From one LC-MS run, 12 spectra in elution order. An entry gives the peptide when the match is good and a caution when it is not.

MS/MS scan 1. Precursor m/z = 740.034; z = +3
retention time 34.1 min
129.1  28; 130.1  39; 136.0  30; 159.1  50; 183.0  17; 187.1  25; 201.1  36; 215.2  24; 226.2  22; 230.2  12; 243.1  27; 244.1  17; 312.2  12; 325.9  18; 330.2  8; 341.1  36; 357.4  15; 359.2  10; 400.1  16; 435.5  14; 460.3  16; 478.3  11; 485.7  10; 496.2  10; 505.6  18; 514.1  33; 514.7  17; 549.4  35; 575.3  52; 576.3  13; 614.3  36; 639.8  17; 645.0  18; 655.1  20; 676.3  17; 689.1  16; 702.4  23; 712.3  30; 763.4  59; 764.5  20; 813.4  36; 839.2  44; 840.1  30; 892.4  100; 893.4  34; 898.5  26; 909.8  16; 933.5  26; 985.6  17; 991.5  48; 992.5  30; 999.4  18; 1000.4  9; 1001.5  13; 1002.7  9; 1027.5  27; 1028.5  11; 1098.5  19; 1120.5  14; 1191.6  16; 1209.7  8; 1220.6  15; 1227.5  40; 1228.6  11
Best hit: LETKTEPVEAEVESTPHPQP (very strong, 99%)
PTMs: none
Monoisotopic mass: 2217.0801 Da
Observed mass: 2217.080 Da
Interpreted peaks: {"244.1": "y2", "341.1": "y3", "478.3": "y4", "575.3": "y5", "676.3": "y6", "763.4": "y7", "892.4": "y8", "991.5": "y9", "496.2": "y9²⁺", "1120.5": "y10", "1191.6": "y11", "243.1": "b2", "400.1": "b7²⁺", "898.5": "b8", "1027.5": "b9", "1098.5": "b10", "1227.5": "b11", "614.3": "b11²⁺", "460.3": "y4-H2O", "1209.7": "b11-H2O", "813.4": "b15-H2O²⁺", "215.2": "a2", "702.4": "b6 or y19³⁺", "576.3": "y5+i", "764.5": "y7+i", "893.4": "y8+i", "992.5": "y9+i", "1028.5": "b9+i", "1228.6": "b11+i"}

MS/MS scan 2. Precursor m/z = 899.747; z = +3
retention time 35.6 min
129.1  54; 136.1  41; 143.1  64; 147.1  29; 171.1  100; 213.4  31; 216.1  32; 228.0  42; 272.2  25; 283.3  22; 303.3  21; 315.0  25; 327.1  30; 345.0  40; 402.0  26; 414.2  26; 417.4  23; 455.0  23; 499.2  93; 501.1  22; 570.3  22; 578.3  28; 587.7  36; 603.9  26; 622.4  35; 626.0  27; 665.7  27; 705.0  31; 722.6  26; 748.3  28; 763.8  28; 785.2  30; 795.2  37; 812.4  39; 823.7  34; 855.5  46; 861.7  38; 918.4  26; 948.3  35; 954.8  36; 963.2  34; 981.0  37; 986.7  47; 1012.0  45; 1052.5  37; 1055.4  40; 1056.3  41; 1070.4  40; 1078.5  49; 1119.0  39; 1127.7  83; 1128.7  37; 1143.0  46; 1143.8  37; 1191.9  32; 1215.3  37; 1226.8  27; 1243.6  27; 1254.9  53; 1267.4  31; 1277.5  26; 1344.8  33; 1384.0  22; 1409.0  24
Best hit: VAGSEGSSSTLVDYTSTSSTGGS(ph)PVRK (moderate, 65%); else VAGSEGSSSTLVDYTSTSST(ph)GGSPVRK (very weak, 5%); else VAGSEGSSSTLVDYTSTSS(ph)TGGSPVRK (very weak, 5%); else VAGSEGSSSTLVDYTS(ph)TSSTGGSPVRK (very weak, 5%)
Same sequence; the site is what is uncertain.
Observed mass: 2696.219 Da
Interpreted peaks (first sequence): {"147.1": "y1", "303.3": "y2", "402.0": "y3", "499.2": "y4", "1055.4": "y10", "1243.6": "y12", "622.4": "y12²⁺", "1344.8": "y13", "861.7": "y16²⁺", "918.4": "y17²⁺", "1012.0": "y19²⁺", "1127.7": "y22²⁺", "1191.9": "y23²⁺", "795.2": "y23³⁺", "171.1": "b2", "228.0": "b3", "315.0": "b4", "501.1": "b6", "129.1": "y1-H2O", "570.3": "b7-H2O", "143.1": "a2", "136.1": "imm(Y)"}

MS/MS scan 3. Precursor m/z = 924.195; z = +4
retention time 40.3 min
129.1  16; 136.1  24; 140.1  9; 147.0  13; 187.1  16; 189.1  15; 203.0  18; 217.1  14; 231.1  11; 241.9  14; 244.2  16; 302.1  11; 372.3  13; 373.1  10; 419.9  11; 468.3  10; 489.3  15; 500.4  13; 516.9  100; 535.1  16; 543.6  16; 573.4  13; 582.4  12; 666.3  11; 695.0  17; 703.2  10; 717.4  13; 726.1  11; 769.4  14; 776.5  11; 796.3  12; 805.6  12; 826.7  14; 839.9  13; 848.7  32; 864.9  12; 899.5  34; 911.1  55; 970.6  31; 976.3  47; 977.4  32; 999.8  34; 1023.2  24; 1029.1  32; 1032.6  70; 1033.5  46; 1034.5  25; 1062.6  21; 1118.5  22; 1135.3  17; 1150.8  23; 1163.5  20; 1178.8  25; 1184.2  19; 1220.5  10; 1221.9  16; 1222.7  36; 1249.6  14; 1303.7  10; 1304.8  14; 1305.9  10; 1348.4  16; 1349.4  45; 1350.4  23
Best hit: NEQESRLAASYSSDSENQGSYSGVIPPPPGRGQVK as its M+2 isotope (strong, 90%); else NEQESRLAASYSSDSEN(deam)QGSYSGVIPPPPGRGQVK as its M+1 isotope (very weak, 5%)
The 1 Da shift has two readings: isotope or deamidation.
PTMs: none
Monoisotopic mass: 3690.7510 Da
Observed mass: 3692.751 Da (M+2 peak)
Interpreted peaks (first sequence): {"147.0": "y1", "419.9": "y8²⁺", "468.3": "y9²⁺", "1032.6": "y10", "516.9": "y10²⁺", "573.4": "y11²⁺", "695.0": "y14²⁺", "776.5": "y15²⁺", "848.7": "y17²⁺", "1135.3": "y22²⁺", "1178.8": "y23²⁺", "1303.7": "y25²⁺", "244.2": "b2", "372.3": "b3", "500.4": "b9²⁺", "1249.6": "b11", "129.1": "y1-H2O", "136.1": "imm(Y)", "1033.5": "y10+i"}

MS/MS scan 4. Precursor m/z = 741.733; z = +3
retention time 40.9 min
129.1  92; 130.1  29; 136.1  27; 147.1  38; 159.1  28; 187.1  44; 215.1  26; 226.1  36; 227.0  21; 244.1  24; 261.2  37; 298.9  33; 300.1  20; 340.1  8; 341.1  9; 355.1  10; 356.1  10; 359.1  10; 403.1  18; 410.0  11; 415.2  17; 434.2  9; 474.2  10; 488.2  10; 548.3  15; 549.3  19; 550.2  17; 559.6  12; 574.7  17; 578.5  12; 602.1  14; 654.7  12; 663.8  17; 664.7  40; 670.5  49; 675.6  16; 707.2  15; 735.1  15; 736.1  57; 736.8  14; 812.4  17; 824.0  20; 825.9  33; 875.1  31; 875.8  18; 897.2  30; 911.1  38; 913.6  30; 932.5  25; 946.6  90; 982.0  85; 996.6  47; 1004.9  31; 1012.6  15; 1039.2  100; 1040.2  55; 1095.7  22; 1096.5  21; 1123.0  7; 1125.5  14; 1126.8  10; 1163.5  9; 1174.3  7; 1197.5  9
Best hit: LTPQGQ(deam)RDLDRIAGQVAAANK (weak, 55%); else LTPQ(deam)GQRDLDRIAGQVAAANK (very weak, 35%)
Same sequence; the site is what is uncertain.
Observed mass: 2222.177 Da
Interpreted peaks (first sequence): {"147.1": "y1", "261.2": "y2", "403.1": "y4", "474.2": "y5", "415.2": "y9²⁺", "663.8": "y13²⁺", "1004.9": "y19²⁺", "670.5": "y19³⁺", "215.1": "b2", "1125.5": "b10", "825.9": "b15²⁺", "911.1": "b17²⁺", "946.6": "b18²⁺", "982.0": "b19²⁺", "1039.2": "b20²⁺", "129.1": "y1-H2O", "244.1": "y2-NH3", "812.4": "y9-NH3", "187.1": "a2", "736.1": "p-H2O³⁺"}

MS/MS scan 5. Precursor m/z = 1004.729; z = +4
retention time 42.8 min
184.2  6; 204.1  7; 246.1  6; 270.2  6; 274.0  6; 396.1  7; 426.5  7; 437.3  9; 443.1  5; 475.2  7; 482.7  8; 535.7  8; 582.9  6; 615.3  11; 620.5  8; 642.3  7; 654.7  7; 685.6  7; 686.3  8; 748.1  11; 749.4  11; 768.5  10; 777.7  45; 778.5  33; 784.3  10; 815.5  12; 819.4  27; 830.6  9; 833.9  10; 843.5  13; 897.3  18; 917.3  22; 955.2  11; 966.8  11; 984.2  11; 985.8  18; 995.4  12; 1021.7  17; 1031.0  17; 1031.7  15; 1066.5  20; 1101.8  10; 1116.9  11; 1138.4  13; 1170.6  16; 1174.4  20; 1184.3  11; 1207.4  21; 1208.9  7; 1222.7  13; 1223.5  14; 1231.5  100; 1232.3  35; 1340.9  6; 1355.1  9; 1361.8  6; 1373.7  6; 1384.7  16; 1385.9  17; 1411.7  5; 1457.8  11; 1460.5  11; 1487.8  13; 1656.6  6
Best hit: FREIQQELSSGRSEGQLN(deam)GETNPPIEGNQAGDTAASAR (weak, 55%); else FREIQQELSSGRSEGQ(deam)LNGETNPPIEGNQAGDTAASAR (very weak, 10%); else FREIQ(deam)QELSSGRSEGQLNGETNPPIEGNQAGDTAASAR (very weak, 10%); else FREIQQ(deam)ELSSGRSEGQLNGETNPPIEGNQAGDTAASAR (very weak, 5%)
Same sequence; the site is what is uncertain.
Observed mass: 4014.887 Da
Interpreted peaks (first sequence): {"246.1": "y2", "475.2": "y5", "748.1": "y8", "819.4": "y9", "1457.8": "y15", "274.0": "b4²⁺", "917.3": "b16²⁺", "1031.0": "b18²⁺", "1174.4": "b21²⁺", "1231.5": "b22²⁺", "784.3": "b6-H2O", "777.7": "y16²⁺ or b21-H2O³⁺", "1222.7": "b22-H2O²⁺ or b35-H2O³⁺"}

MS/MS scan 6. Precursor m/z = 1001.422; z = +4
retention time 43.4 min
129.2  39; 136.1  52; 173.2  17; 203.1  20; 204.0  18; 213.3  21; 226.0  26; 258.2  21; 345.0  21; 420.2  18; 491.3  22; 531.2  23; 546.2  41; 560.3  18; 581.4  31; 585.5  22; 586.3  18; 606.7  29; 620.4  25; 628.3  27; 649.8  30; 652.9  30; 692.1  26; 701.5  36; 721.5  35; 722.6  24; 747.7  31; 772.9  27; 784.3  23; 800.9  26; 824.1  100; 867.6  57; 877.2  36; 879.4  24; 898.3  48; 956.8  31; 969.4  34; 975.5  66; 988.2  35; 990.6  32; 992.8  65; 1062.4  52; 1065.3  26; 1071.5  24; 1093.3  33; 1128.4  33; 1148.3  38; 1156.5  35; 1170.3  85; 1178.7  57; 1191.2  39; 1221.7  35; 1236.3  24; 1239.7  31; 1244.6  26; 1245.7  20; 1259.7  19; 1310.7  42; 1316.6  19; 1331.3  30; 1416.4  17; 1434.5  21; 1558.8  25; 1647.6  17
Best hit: DSGGKTPGDFNYAYQKPEN(deam)AAGSPDEEDYDYESQEK (weak, 40%); else DSGGKTPGDFNYAYQ(deam)KPENAAGSPDEEDYDYESQEK (very weak, 20%); else DSGGKTPGDFN(deam)YAYQKPENAAGSPDEEDYDYESQEK (very weak, 5%)
Same sequence; the site is what is uncertain.
Observed mass: 4001.659 Da
Interpreted peaks (first sequence): {"491.3": "y4", "620.4": "y5", "898.3": "y7", "531.2": "y8²⁺", "1434.5": "y11", "824.1": "y13²⁺", "867.6": "y14²⁺", "203.1": "b2", "546.2": "b6", "1239.7": "b12", "1310.7": "b13", "652.9": "b18³⁺", "1071.5": "b20²⁺", "129.2": "y1-H2O", "258.2": "y2-H2O", "1221.7": "b12-H2O", "1170.3": "b23-H2O²⁺", "136.1": "imm(Y)"}

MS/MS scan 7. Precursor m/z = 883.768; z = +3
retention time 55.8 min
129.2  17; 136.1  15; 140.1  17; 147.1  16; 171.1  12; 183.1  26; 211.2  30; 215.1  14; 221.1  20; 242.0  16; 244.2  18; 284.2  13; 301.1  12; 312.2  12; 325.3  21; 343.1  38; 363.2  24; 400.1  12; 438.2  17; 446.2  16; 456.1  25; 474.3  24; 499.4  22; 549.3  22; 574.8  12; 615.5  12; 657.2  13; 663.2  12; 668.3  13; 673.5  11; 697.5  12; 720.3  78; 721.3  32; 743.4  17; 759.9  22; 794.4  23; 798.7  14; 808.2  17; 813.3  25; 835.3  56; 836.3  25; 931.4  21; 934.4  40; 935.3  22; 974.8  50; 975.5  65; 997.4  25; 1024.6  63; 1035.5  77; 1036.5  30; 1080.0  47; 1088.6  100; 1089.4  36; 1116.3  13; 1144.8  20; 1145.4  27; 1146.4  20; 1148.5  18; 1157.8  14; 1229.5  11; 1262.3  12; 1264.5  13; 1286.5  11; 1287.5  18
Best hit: GDSTLQVSSRLNENLTVN(deam)GGGWSEK (very strong, 98%)
PTMs: deamidation on N18
Monoisotopic mass: 2648.2678 Da
Observed mass: 2648.282 Da
Interpreted peaks: {"147.1": "y1", "363.2": "y3", "549.3": "y4", "663.2": "y6", "720.3": "y7", "835.3": "y8", "934.4": "y9", "1035.5": "y10", "1148.5": "y11", "574.8": "y11²⁺", "931.4": "y17²⁺", "974.8": "y18²⁺", "1024.6": "y19²⁺", "1088.6": "y20²⁺", "474.3": "b5", "808.2": "b15²⁺", "242.0": "b3-H2O", "343.1": "b4-H2O", "456.1": "b5-H2O", "721.3": "y7+i", "836.3": "y8+i", "935.3": "y9+i", "1036.5": "y10+i"}

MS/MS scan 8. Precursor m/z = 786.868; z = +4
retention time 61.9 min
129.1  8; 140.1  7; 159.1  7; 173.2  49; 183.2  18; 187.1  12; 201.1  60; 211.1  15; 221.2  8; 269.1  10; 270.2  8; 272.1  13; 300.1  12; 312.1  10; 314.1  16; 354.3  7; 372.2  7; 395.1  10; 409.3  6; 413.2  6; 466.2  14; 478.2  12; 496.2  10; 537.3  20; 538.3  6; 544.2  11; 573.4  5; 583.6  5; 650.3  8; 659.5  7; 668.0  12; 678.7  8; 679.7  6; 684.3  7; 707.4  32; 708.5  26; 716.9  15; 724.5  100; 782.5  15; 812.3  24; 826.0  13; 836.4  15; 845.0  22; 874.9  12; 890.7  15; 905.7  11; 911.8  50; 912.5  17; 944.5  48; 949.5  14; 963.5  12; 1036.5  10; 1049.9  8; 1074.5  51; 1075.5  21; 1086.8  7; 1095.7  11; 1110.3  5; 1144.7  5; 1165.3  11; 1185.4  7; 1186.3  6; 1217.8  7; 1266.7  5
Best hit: SLLPSDPM(ox)PSKNISLS(ph)SEEEAEGLAGHPR (weak, 50%); else SLLPSDPM(ox)PSKNISLSS(ph)EEEAEGLAGHPR (very weak, 30%); else SLLPSDPM(ox)PSKNIS(ph)LSSEEEAEGLAGHPR (very weak, 15%)
Same sequence; the site is what is uncertain.
Observed mass: 3143.443 Da
Interpreted peaks (first sequence): {"272.1": "y2", "409.3": "y3", "466.2": "y4", "537.3": "y5", "269.1": "y5²⁺", "650.3": "y6", "707.4": "y7", "354.3": "y7²⁺", "836.4": "y8", "1036.5": "y10", "874.9": "y16²⁺", "659.5": "y18³⁺", "1144.7": "y21²⁺", "845.0": "y23³⁺", "944.5": "y26³⁺", "201.1": "b2", "314.1": "b3", "826.0": "y16-H3PO4²⁺", "1217.8": "y23-H3PO4²⁺", "183.2": "b2-H2O", "173.2": "a2", "812.3": "y22³⁺ or y23-H3PO4³⁺", "911.8": "y26-H3PO4³⁺ or y25³⁺", "538.3": "y5+i"}

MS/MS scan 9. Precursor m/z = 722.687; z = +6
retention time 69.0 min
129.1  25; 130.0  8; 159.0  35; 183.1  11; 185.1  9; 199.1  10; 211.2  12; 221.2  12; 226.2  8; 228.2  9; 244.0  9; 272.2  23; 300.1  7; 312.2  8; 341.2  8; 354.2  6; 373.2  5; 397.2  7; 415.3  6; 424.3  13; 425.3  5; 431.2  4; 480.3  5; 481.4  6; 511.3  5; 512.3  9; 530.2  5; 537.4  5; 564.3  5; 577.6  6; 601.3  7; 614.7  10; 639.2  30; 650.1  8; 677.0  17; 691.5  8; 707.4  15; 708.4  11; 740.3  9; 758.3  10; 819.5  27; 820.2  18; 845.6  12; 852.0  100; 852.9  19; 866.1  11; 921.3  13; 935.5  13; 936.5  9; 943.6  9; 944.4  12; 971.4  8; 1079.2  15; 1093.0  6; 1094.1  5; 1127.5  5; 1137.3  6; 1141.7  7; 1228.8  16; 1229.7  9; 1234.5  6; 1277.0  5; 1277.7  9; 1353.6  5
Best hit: KVPVPEGLDLDAWINEPPSDSESEDEKPKAIFHEEEPR as its M+2 isotope (strong, 95%)
PTMs: none
Monoisotopic mass: 4328.0761 Da
Observed mass: 4330.078 Da (M+2 peak)
Interpreted peaks: {"272.2": "y2", "530.2": "y4", "1127.5": "y9", "564.3": "y9²⁺", "677.0": "y11²⁺", "1079.2": "y18²⁺", "758.3": "y19³⁺", "1228.8": "y21²⁺", "819.5": "y21³⁺", "1277.0": "y22²⁺", "852.0": "y22³⁺", "228.2": "b2", "424.3": "b4", "707.4": "b7", "354.2": "b7²⁺", "935.5": "b9", "1234.5": "b12", "211.2": "b2-NH3", "159.0": "imm(W)", "425.3": "b4+i", "936.5": "b9+i"}

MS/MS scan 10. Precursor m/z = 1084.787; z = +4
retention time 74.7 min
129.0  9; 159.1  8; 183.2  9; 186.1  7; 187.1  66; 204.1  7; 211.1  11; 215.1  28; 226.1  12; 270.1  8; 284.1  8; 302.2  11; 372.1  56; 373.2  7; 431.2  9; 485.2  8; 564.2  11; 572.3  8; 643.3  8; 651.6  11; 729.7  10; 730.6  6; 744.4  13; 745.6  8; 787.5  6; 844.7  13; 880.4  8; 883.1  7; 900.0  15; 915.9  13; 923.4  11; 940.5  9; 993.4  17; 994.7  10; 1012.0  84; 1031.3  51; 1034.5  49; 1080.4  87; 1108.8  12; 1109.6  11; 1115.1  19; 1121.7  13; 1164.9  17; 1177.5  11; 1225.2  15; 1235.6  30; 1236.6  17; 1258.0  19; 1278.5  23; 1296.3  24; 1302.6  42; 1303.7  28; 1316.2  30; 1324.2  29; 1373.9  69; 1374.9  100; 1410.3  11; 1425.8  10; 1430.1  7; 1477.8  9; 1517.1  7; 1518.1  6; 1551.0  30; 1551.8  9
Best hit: TLSFDTSKLNQPGSIVDEGEHSFGRQSDPFTNVTASLPQK as its M+1 isotope (strong, 90%)
PTMs: none
Monoisotopic mass: 4334.1091 Da
Observed mass: 4335.119 Da (M+1 peak)
Interpreted peaks: {"372.1": "y3", "485.2": "y4", "572.3": "y5", "643.3": "y6", "744.4": "y7", "1302.6": "y12", "923.4": "y17²⁺", "1324.2": "y24²⁺", "883.1": "y24³⁺", "1373.9": "y25²⁺", "1430.1": "y26²⁺", "1551.0": "y29²⁺", "1034.5": "y29³⁺", "1115.1": "y31³⁺", "1296.3": "y36³⁺", "215.1": "b2", "302.2": "b3", "564.2": "b5", "880.4": "b8", "993.4": "b9", "1235.6": "b11", "1517.1": "b28²⁺", "1012.0": "b28³⁺", "129.0": "y1-H2O", "940.5": "y9-NH3", "284.1": "b3-H2O", "431.2": "b4-H2O", "187.1": "a2", "844.7": "y23³⁺ or b16²⁺", "1080.4": "p-H2O⁴⁺", "373.2": "y3+i", "1236.6": "b11+i", "1303.7": "y12+i"}

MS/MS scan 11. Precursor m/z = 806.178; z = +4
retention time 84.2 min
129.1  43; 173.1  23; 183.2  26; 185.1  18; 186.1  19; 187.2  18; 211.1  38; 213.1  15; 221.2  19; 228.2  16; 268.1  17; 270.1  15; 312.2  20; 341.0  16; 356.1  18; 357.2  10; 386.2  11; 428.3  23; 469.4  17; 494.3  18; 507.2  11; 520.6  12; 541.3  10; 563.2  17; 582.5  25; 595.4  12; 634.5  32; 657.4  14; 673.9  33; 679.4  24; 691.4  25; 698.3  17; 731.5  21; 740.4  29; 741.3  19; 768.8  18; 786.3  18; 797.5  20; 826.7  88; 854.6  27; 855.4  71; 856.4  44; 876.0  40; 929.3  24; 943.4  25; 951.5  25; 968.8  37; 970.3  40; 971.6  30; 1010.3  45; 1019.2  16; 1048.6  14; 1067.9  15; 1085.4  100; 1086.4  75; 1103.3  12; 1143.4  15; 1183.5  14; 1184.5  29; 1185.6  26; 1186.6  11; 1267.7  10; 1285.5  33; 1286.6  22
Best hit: KNIILEEGKEILVGDVGQTVDDPYTTFVK as its M+1 isotope (weak, 60%); else KNIILEEGKEILVGDVGQ(deam)TVDDPYTTFVK (very weak, 20%)
The 1 Da shift has two readings: isotope or deamidation.
Observed mass: 3220.683 Da (M+1 peak)
Interpreted peaks (first sequence): {"494.3": "y4", "855.4": "y7", "428.3": "y7²⁺", "970.3": "y8", "1085.4": "y9", "1184.5": "y10", "1285.5": "y11", "356.1": "b3", "469.4": "b4", "582.5": "b5", "1267.7": "b11", "634.5": "b11²⁺", "740.4": "b13²⁺", "768.8": "b14²⁺", "826.7": "b15²⁺", "876.0": "b16²⁺", "968.8": "b18²⁺", "1019.2": "b19²⁺", "1183.5": "b22²⁺", "129.1": "y1-H2O", "856.4": "y7+i", "1086.4": "y9+i", "1185.6": "y10+i", "1286.6": "y11+i"}

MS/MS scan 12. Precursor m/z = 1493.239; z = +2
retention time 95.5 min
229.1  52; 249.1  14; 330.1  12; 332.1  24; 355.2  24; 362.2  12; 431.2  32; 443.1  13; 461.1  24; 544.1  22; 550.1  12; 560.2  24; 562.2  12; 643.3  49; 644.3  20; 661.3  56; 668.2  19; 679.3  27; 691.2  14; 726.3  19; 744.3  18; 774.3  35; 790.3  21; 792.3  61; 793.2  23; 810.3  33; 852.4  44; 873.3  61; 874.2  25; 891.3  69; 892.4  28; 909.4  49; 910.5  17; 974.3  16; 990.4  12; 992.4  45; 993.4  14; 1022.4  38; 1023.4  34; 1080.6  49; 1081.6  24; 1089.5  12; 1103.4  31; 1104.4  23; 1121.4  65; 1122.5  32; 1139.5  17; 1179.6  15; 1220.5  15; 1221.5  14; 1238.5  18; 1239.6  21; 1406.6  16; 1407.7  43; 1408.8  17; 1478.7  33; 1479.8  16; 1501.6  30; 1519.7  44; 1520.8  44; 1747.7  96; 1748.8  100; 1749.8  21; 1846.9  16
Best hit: TFTVTEMVTEVPGDAPTEPEKPEASIPL (strong, 90%)
PTMs: none
Monoisotopic mass: 2984.4576 Da
Observed mass: 2984.463 Da
Interpreted peaks: {"229.1": "y2", "726.3": "y7", "1080.6": "y10", "1407.7": "y13", "1478.7": "y14", "1747.7": "y17", "1846.9": "y18", "249.1": "b2", "550.1": "b5", "679.3": "b6", "810.3": "b7", "909.4": "b8", "1139.5": "b10", "1238.5": "b11", "332.1": "b3-H2O", "431.2": "b4-H2O", "661.3": "b6-H2O", "792.3": "b7-H2O", "891.3": "b8-H2O", "992.4": "b9-H2O", "1121.4": "b10-H2O", "1220.5": "b11-H2O", "793.2": "b7-H2O+i", "892.4": "b8-H2O+i", "910.5": "b8+i", "993.4": "b9-H2O+i", "1081.6": "y10+i", "1122.5": "b10-H2O+i", "1221.5": "b11-H2O+i", "1408.8": "y13+i", "1479.8": "y14+i", "1748.8": "y17+i"}

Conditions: Source organism: Mus musculus. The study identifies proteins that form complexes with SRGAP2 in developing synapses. Conditions of this sample: strain: Swiss; material: brain synaptic membrane fraction; time: postnatal day 15; extract: co-immunoprecipitation, on-bead tryptic digest. Enzyme: trypsin. Run on Orbitrap Fusion, fragmented with HCD. Fragments were measured at unit resolution, so match them within 0.5 m/z.